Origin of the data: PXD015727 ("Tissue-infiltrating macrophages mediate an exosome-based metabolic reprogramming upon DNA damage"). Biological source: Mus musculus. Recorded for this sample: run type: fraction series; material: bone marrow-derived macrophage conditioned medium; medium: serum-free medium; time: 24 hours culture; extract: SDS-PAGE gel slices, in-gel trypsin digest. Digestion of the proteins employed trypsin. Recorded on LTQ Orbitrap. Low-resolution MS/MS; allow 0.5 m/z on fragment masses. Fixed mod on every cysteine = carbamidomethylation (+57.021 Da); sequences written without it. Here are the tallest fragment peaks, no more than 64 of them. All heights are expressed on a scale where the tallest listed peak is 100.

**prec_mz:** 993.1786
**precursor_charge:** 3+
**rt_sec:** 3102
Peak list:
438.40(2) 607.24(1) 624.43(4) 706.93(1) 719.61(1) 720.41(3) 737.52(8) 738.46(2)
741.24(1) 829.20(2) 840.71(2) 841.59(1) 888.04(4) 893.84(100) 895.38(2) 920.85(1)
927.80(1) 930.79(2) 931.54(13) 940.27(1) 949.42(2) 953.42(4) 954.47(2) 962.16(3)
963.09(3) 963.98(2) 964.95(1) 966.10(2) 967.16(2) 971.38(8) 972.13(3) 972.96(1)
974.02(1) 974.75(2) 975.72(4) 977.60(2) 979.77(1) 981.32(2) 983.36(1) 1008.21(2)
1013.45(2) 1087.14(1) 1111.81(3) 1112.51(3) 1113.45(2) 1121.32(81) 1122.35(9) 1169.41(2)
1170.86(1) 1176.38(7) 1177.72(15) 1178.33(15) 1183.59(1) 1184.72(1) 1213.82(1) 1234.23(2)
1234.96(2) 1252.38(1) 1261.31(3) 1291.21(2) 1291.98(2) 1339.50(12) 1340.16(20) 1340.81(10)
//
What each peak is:
| m/z | ion |
|---|---|
| 720.41 | b7-NH3 |
| 737.52 | b7 |
| 738.46 | b7 isotope |
| 893.84 | y24^3+ |
| 931.54 | y25^3+ |
| 953.42 | y8 |
| 954.47 | y8 isotope |
| 1121.32 | y20^2+ |
| 1176.38 | b22^2+ |
| 1177.72 | y21^2+ |
| 1234.23 | y22^2+ |
| 1261.31 | b24^2+ |
| 1340.16 | y24^2+ |
Top hit: GEIPNLLPEGSVDEDTKMVLVNAVYFK (almost certain)
Elemental formula: C134H213N31O43S | Monoisotopic mass: 2976.5154 Da | Precursor mass error: -0.5 ppm | Intensity explained: 65% | Bonds covered: 8 of 26 | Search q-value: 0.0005 | Protein match: Plasminogen activator inhibitor 2, macrophage (Serpinb2, P12388) | Residues: 179-205 | Organism: Mus musculus | Precursor neutral mass: 2976.514 Da | Order not shown by the fragments: G1-E2, P4-N5, P8-V19, L20-N22, A23-V24, Y25-K27